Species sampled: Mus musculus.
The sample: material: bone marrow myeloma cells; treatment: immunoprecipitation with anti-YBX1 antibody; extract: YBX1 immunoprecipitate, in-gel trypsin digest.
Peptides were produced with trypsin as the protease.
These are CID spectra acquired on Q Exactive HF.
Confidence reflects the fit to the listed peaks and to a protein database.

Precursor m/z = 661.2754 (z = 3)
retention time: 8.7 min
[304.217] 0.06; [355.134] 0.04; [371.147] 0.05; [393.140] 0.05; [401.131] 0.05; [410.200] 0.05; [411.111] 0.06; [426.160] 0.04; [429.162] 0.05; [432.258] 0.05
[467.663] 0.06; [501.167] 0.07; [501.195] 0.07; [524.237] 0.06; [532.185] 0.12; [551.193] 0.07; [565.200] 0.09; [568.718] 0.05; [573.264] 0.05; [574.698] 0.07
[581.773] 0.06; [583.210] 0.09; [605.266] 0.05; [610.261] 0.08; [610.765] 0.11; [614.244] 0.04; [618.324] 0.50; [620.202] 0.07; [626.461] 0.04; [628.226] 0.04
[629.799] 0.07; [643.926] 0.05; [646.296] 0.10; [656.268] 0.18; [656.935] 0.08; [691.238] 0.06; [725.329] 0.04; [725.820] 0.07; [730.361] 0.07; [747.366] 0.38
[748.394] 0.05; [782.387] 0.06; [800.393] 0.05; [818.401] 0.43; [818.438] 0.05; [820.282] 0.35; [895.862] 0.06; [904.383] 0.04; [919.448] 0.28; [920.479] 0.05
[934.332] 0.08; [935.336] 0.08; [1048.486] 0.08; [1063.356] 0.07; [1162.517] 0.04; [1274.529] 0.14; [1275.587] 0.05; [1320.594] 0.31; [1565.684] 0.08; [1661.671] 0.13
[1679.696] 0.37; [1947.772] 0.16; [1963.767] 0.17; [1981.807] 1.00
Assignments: 432.258 y3, 573.264 y10-NH3++, 581.773 y10++, 618.324 y5, 620.202 b5, 646.296 y11++, 691.238 b6, 725.329 y13++, 747.366 y6, 800.393 y7-H2O, 818.401 y7, 820.282 b7, 919.448 y8, 934.332 b8, 935.336 b8 M+1, 1048.486 y9, 1063.356 b9, 1661.671 y15-NH3, 1981.807 p
Putative peptide: [+27.9949]-M[+15.9949]QNDSAENETAEGEEKR
Conf.: favoured, 80%
Neutral mass: 1980.804 Da